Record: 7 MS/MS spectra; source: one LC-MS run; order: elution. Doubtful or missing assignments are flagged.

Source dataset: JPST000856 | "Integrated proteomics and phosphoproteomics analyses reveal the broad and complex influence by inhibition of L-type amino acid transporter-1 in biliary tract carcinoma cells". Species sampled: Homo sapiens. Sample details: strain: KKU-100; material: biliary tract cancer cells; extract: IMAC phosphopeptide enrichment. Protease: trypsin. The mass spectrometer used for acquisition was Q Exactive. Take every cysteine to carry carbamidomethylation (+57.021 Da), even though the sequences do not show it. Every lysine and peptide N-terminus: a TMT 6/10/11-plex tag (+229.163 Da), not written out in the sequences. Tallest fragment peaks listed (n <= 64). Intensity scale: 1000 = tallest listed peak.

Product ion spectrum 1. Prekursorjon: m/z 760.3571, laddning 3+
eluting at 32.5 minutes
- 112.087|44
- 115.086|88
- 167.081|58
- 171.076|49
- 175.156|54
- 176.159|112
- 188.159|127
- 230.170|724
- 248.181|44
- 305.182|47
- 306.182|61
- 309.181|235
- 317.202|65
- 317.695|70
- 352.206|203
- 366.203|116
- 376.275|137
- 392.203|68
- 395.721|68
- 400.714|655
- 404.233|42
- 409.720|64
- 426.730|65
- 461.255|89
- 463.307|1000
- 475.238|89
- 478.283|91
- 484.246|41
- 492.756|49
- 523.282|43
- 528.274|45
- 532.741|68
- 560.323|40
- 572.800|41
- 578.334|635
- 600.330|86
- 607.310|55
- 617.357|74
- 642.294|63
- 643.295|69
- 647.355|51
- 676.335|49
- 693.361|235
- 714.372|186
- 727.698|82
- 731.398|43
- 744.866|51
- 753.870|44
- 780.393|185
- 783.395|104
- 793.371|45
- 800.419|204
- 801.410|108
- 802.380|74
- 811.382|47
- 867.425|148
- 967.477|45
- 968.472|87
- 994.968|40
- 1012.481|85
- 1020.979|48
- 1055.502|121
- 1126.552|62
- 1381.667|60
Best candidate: SSGRNSPSAAS[Phospho]TSSN[Deamidated]DSK
Confidence: 90%
Close rivals: none
PTMs: phosphorylation on S11 and deamidation on N15
Precursor error: +0.6 ppm
Source protein: Arginine-glutamic acid dipeptide repeats protein (RERE, Q9P2R6)
Order taken from the database: P7-A10
Fragment annotation: [(463.307, "y2"), (230.170, "cleaved tag"), (400.714, "b6-H2O²⁺"), (578.334, "y3"), (309.181, "b4²⁺"), (693.361, "y4"), (800.419, "b6-H2O"), (714.372, "b5-NH3"), (780.393, "y5"), (867.425, "y6"), (376.275, "y1"), (366.203, "b5²⁺"), (801.410, "b6-NH3"), (461.255, "b3"), (968.472, "y7"), (600.330, "b4-NH3"), (727.698, "prec-H3PO4³⁺"), (802.380, "b15-H3PO4²⁺"), (617.357, "b4"), (317.202, "b1"), (409.720, "b6²⁺"), (607.310, "b11-H3PO4²⁺"), (744.866, "b14-H3PO4²⁺"), (492.756, "b8-H2O²⁺"), (676.335, "y4-NH3"), (528.274, "b9-H2O²⁺"), (112.087, "Imm-R-NH3"), (731.398, "b5"), (404.233, "b2"), (572.800, "b10²⁺"), (560.323, "y3-H2O")]

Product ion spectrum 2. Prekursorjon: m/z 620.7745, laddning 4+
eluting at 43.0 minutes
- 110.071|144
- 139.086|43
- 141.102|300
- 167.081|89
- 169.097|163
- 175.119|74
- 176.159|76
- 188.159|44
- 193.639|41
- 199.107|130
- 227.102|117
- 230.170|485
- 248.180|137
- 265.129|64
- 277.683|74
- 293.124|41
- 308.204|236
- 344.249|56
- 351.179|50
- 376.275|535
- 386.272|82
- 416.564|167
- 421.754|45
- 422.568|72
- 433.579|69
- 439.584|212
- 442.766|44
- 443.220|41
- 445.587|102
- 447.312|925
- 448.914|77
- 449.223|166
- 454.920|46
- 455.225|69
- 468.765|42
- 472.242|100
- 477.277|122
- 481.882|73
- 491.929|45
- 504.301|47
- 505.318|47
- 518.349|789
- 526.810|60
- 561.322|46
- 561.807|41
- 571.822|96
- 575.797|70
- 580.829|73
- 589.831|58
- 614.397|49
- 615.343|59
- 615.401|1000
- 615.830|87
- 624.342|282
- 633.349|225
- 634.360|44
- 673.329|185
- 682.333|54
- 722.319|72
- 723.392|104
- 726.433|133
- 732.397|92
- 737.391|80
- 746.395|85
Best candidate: RVS[Phospho]SSRS[Phospho]VS[Phospho]GS[Phospho]PEPAAK
Confidence: 50%
Close rivals: RVS[Phospho]SS[Phospho]RSVS[Phospho]GS[Phospho]PEPAAK (10%); RVS[Phospho]S[Phospho]SRSVS[Phospho]GS[Phospho]PEPAAK (5%); RVSS[Phospho]SRS[Phospho]VS[Phospho]GS[Phospho]PEPAAK (5%); another sequence or form (30%)
Same sequence; the site is what is uncertain.
Fragment annotation for the first candidate: [(615.401, "y4"), (447.312, "y2"), (518.349, "y3"), (376.275, "y1"), (230.170, "cleaved tag"), (141.102, "int PA-CO"), (624.342, "a3"), (308.204, "y4²⁺"), (169.097, "int PA"), (726.433, "y5-H2O"), (199.107, "int PE-CO"), (227.102, "int PE"), (386.272, "b1"), (277.683, "b3-H3PO4²⁺"), (575.797, "b8-H3PO4²⁺"), (442.766, "b6-H3PO4²⁺"), (193.639, "b1²⁺")]

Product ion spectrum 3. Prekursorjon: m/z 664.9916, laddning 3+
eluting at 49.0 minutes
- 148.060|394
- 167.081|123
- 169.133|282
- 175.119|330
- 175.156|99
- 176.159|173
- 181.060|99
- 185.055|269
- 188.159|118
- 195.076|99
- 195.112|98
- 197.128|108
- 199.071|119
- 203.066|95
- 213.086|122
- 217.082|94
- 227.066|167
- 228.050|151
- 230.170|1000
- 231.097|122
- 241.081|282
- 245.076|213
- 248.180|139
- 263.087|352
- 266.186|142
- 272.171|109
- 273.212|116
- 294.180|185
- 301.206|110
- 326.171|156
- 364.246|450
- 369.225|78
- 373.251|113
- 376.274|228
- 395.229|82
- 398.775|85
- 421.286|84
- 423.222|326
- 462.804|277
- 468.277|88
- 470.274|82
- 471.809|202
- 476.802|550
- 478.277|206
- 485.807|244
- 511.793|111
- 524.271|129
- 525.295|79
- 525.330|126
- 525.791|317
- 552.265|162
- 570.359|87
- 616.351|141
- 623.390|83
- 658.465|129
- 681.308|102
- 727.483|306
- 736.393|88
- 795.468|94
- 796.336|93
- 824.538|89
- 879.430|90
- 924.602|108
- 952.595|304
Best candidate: AKS[Phospho]PQPPVEEEDE
Confidence: 99%
Close rivals: none
PTMs: phosphorylation on S3
Precursor error: +1.8 ppm
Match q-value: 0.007
Source protein: Heterogeneous nuclear ribonucleoprotein U (HNRNPU, Q00839)
Termini: one end was not made by the enzyme
Order taken from the database: S3-Q5, P6-E11
Fragment annotation: [(230.170, "cleaved tag"), (476.802, "b5-H3PO4²⁺"), (364.246, "b3-H3PO4²⁺"), (148.060, "y1"), (263.087, "y2"), (423.222, "int PPVE"), (525.791, "b5²⁺"), (727.483, "b3-H3PO4"), (952.595, "b5-H3PO4"), (245.076, "y2-H2O"), (294.180, "int PPV"), (552.265, "int PPVEE"), (326.171, "int PVE"), (658.465, "b2"), (525.330, "b6-H3PO4²⁺"), (273.212, "a1"), (301.206, "b1"), (681.308, "int PPVEEE"), (824.538, "b4-H3PO4"), (623.390, "b8-H3PO4²⁺")]

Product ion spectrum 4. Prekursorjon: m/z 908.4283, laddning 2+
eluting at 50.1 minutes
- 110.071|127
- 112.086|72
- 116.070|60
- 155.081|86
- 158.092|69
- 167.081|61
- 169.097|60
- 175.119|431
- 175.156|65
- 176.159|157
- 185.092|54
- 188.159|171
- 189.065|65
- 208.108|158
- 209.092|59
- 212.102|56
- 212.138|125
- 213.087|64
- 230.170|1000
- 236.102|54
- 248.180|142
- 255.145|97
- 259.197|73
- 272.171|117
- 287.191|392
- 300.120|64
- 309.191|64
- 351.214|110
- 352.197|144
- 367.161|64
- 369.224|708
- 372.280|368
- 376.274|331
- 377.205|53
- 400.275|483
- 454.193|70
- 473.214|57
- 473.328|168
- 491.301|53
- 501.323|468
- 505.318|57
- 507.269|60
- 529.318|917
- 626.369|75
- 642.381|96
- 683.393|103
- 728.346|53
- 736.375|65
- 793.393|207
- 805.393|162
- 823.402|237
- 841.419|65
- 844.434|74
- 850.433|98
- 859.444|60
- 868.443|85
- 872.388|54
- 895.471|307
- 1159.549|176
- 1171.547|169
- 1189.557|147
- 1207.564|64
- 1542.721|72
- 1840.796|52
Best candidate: GLEPGPDSPGGSS[Phospho]PPR
Confidence: 70%
Close rivals: GLEPGPDS[Phospho]PGGSSPPR (20%); GLEPGPDSPGGS[Phospho]SPPR (5%)
Same sequence; the site is what is uncertain.
Source protein: Piezo-type mechanosensitive ion channel component 1 (PIEZO1, Q92508)
Fragment annotation for the first candidate: [(230.170, "cleaved tag"), (529.318, "b3"), (369.224, "y3"), (400.275, "b2"), (501.323, "a3"), (175.119, "y1"), (287.191, "b1"), (372.280, "a2"), (895.471, "b7"), (823.402, "y9-H3PO4"), (1189.557, "y13-H3PO4"), (352.197, "y3-NH3"), (272.171, "y2"), (351.214, "y3-H2O"), (683.393, "b5"), (255.145, "y2-NH3"), (155.081, "int PG"), (626.369, "b4"), (259.197, "a1"), (112.086, "Imm-R-NH3"), (454.193, "int PGPDS"), (158.092, "y1-NH3"), (736.375, "y8-H3PO4"), (213.087, "int PD"), (300.120, "int PDS"), (367.161, "int PGPD"), (167.081, "int SP-H2O"), (859.444, "prec-H3PO4²⁺"), (212.102, "int PGG"), (185.092, "int SP")]

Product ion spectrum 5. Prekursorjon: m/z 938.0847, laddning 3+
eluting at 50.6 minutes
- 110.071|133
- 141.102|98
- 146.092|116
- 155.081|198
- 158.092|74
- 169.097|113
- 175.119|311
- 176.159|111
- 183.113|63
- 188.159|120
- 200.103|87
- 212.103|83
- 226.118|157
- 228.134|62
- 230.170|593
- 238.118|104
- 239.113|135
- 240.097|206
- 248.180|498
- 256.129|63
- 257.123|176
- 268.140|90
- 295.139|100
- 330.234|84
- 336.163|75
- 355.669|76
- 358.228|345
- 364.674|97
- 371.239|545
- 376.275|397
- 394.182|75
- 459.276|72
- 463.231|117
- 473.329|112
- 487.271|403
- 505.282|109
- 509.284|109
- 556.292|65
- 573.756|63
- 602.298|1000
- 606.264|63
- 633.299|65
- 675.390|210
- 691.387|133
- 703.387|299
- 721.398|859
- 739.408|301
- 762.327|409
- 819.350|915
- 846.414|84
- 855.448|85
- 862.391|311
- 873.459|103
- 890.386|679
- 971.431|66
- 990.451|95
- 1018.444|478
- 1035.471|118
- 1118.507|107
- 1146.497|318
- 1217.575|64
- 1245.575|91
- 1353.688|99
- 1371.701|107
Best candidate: QEN[Deamidated]CGAQQVPAGPGT[Phospho]STPPS[Phospho]SPVR
Confidence: 30%
Close rivals: another sequence or form (70%)
Fragment annotation: [(602.298, "b3"), (819.350, "b5"), (721.398, "y7-H3PO4"), (890.386, "b6"), (230.170, "cleaved tag"), (371.239, "y3"), (1018.444, "b7"), (762.327, "b4"), (487.271, "b2"), (358.228, "b1"), (1146.497, "b8"), (175.119, "y1"), (862.391, "a6"), (155.081, "int GP"), (257.123, "int QQ"), (226.118, "int PAG"), (169.097, "int PA"), (1118.507, "a8"), (141.102, "int PA-CO"), (990.451, "a7"), (1245.575, "b9"), (200.103, "int AQ"), (330.234, "a1"), (212.103, "int GPG"), (158.092, "y1-NH3"), (459.276, "a2"), (1217.575, "a9"), (228.134, "int QV")]

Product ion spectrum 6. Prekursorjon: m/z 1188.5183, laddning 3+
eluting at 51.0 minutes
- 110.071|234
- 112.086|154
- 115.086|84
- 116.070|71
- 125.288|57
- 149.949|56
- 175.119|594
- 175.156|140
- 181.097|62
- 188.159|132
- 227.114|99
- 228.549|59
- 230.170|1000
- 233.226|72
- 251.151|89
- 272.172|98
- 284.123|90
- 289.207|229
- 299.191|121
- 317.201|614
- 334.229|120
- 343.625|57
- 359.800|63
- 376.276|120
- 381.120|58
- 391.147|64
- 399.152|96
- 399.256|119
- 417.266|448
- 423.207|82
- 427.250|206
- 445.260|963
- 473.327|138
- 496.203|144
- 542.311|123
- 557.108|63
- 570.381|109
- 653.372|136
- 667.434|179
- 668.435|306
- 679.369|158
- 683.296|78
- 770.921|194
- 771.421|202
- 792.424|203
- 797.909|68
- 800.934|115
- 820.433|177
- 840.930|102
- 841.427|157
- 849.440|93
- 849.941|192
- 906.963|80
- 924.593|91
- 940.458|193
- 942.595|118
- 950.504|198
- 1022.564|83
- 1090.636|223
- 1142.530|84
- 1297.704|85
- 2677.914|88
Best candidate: SQPPGEDSDT[Phospho]DVDDDS[Phospho]RPPGRPAEVHLER at M+1
Confidence: 55%
Close rivals: SQPPGEDS[Phospho]DTDVDDDS[Phospho]RPPGRPAEVHLER at M+1 (30%)
Same sequence; the site is what is uncertain.
Source protein: Mediator of DNA damage checkpoint protein 1 (MDC1, Q14676)
Fragment annotation for the first candidate: [(230.170, "cleaved tag"), (445.260, "b2"), (317.201, "b1"), (175.119, "y1"), (417.266, "a2"), (110.071, "Imm-H"), (289.207, "a1"), (427.250, "b2-H2O"), (950.504, "y8"), (940.458, "b7"), (849.941, "y15-H3PO4²⁺ 13C"), (679.369, "y12²⁺"), (112.086, "Imm-R-NH3"), (496.203, "int PPGED"), (653.372, "y5"), (542.311, "b3"), (399.152, "int PGED"), (849.440, "y15-H3PO4²⁺"), (284.123, "int PGE"), (251.151, "int HL"), (906.963, "y16-H3PO4²⁺")]

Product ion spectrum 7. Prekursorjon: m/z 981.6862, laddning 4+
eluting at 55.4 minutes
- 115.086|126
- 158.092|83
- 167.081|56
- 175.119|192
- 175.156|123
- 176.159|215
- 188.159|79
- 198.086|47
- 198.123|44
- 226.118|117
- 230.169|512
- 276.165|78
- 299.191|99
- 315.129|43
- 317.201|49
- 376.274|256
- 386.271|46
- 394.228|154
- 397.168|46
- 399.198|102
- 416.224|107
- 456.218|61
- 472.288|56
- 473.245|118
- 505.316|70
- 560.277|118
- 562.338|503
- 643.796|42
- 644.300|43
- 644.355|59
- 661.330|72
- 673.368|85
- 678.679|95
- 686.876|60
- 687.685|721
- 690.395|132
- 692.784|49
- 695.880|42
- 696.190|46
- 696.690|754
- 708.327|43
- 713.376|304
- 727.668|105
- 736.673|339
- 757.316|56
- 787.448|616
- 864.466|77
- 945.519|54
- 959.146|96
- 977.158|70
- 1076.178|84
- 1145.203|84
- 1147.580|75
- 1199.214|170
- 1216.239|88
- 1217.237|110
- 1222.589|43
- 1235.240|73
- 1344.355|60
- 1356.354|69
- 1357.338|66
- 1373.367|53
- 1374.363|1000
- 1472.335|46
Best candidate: REES[Phospho]PM[Oxidation]DVDQPS[Phospho]PSAQDTQSIASDGTPQGEK at M+2
Confidence: 55%
Close rivals: REES[Phospho]PM[Oxidation]DVDQPSPS[Phospho]AQDTQSIASDGTPQGEK at M+2 (10%); REES[Phospho]PM[Oxidation]DVDQ[Deamidated]PS[Phospho]PSAQDTQSIASDGTPQGEK at M+1 (5%); REES[Phospho]PM[Oxidation]DVDQPSPSAQDTQS[Phospho]IASDGTPQGEK at M+2 (5%); another sequence or form (25%)
Fragment annotation for the first candidate: [(787.448, "y5"), (230.169, "cleaved tag"), (562.338, "y3"), (713.376, "b4-H3PO4"), (376.274, "y1"), (394.228, "y5²⁺"), (690.395, "y4"), (673.368, "y4-NH3"), (1147.580, "y9"), (505.316, "y2"), (644.355, "b3"), (945.519, "y7"), (692.784, "b9²⁺"), (386.271, "b1"), (644.300, "b9-H3PO4²⁺ 13C"), (315.129, "int AQD"), (643.796, "b9-H3PO4²⁺")]